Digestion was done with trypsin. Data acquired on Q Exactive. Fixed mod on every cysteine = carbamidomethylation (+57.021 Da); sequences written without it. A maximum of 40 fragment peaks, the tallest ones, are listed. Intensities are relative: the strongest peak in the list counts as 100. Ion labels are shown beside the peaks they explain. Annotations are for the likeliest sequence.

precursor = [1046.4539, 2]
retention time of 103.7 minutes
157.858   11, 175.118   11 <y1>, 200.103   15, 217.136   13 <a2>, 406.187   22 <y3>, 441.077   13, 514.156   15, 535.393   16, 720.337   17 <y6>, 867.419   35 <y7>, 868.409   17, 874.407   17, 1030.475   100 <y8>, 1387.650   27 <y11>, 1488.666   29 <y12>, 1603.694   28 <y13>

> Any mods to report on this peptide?
No, none.

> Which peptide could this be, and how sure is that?
LMDEDTDEIYFTNVACR
P(correct): 0.99

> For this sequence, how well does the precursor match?
+0.4 ppm, based on a calculated m/z of 1046.4535.

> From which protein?
UPF0260 protein YcgN (ycgN, Q8ZP12, Salmonella typhimurium), residues 40 to 56 (not unique: other genes encoding it, 2).